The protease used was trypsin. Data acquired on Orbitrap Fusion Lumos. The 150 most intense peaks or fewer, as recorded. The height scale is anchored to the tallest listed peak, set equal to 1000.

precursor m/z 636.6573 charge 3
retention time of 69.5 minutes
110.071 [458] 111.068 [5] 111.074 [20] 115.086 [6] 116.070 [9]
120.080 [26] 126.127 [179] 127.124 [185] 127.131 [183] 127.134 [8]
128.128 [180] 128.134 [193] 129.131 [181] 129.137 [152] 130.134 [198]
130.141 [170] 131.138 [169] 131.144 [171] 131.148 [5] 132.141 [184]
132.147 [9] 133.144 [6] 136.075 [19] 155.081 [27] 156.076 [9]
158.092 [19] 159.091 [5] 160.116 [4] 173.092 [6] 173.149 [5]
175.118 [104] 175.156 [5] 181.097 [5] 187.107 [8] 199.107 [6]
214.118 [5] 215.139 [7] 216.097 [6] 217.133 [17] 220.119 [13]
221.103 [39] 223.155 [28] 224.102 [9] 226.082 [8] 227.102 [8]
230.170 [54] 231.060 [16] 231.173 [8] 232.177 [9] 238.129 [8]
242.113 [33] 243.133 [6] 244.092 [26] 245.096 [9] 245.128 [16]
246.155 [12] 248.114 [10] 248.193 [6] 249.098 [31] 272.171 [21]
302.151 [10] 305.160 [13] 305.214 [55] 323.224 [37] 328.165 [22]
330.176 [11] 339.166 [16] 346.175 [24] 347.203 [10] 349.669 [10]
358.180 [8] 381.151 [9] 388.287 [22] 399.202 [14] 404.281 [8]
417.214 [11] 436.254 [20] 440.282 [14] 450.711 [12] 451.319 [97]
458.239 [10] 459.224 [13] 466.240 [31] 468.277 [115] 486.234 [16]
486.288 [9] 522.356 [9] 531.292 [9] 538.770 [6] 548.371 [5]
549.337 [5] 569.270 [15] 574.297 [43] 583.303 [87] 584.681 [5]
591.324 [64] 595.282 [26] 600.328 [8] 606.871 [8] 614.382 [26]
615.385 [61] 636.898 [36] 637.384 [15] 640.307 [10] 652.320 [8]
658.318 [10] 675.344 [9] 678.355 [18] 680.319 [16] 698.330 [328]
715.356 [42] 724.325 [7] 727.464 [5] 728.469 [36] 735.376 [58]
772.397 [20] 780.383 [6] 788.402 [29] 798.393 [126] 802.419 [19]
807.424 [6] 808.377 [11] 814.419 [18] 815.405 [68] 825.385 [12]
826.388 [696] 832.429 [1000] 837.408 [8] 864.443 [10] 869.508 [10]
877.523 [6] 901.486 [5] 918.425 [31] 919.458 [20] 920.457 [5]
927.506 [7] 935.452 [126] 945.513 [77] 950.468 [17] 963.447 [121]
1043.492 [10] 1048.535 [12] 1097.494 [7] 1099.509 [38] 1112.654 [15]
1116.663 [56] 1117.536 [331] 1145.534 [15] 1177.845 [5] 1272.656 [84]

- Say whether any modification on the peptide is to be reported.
  Yes, specifically a TMTpro tag on the N-terminus and deamidation on N2.

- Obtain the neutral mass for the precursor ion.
  1906.950 Da, calculated as (m/z − 1.00728) × 3.

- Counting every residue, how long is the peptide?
  The peptide is 14 residues long.

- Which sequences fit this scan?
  {"[+304.2071]-YN[+0.9840]DQHIPGSPFTAR": "99%"}

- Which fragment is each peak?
  110.071  immonium H
111.074  immonium H iso1
120.080  immonium F
126.127  tag reporter
127.124  tag reporter
127.131  tag reporter
127.134  tag reporter
128.128  tag reporter
128.134  tag reporter
129.131  tag reporter
129.137  tag reporter
130.134  tag reporter
130.141  tag reporter
131.138  tag reporter
131.144  tag reporter
131.148  tag reporter
132.141  tag reporter
132.147  tag reporter
133.144  tag reporter
136.075  immonium Y
155.081  internal-PG
158.092  y1-NH3
173.092  internal-TA
175.118  y1
216.097  internal-DQ-CO
217.133  internal-PF-CO
224.102  internal-PGS-H2O
231.060  internal-N[+0.9840]D
242.113  internal-PGS
244.092  internal-DQ
245.096  internal-DQ iso1
245.128  internal-PF
246.155  y2
305.214  tag ion
328.165  internal-PFT-H2O
330.176  y3-NH3
339.166  internal-PGSP
346.175  internal-PFT
347.203  y3
381.151  internal-DQH
417.214  internal-PFTA
440.282  a1
468.277  b1
486.234  internal-PGSPF
538.770  b6++
574.297  y5-NH3
583.303  b2
591.324  y5
678.355  y6
680.319  b3-H2O
698.330  b3
735.376  y7
798.393  a4
808.377  b4-H2O
814.419  y8-H2O
815.405  y8-NH3
826.388  b4
832.429  y8
927.506  y9-H2O
935.452  a5
945.513  y9
963.447  b5

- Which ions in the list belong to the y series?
  y1, y2, y3, y5, y6, y7, y8 and y9.

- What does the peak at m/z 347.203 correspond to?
  The peak at m/z 347.203 belongs to y3, i.e. the last 3 residues (TAR), charge 1+.